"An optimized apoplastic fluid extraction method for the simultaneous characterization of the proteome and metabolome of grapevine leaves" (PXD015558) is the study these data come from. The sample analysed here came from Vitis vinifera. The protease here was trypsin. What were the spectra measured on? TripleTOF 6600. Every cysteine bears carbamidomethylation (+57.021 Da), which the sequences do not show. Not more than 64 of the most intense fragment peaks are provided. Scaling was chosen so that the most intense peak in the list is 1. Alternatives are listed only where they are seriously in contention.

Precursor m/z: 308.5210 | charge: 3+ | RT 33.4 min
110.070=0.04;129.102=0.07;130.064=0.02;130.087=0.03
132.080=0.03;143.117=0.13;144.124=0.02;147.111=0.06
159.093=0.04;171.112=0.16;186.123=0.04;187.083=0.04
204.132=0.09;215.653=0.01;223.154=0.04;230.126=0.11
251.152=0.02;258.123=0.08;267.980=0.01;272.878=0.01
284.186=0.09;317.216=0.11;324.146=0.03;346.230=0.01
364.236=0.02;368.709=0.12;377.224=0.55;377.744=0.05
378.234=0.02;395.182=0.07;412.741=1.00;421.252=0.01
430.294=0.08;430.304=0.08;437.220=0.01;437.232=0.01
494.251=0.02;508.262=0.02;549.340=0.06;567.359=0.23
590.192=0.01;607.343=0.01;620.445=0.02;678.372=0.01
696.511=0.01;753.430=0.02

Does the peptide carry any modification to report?
No, nothing to report.

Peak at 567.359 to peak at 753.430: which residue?
The gap amounts to 186.071; the matching residue is tryptophan (W) at residue mass 186.079.

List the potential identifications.
1. VAWHILGK - near certain

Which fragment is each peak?
147.111  y1
204.132  y2
317.216  y3
430.304  y4
215.653  y4++
567.359  y5
284.186  y5++
753.430  y6
377.224  y6++
412.741  y7++
171.112  b2
494.251  b4
607.343  b5
129.102  y1-H2O
130.087  y1-NH3
186.123  y2-H2O
368.709  y6-NH3++
143.117  a2
223.154  internal HI-CO
230.126  internal AW-CO
251.152  internal HI
258.123  internal AW
324.146  internal WH
364.236  internal HIL
395.182  internal AWH
421.252  internal HILG
437.232  internal WHI
508.262  internal AWHI
110.070  Imm-H
159.093  Imm-W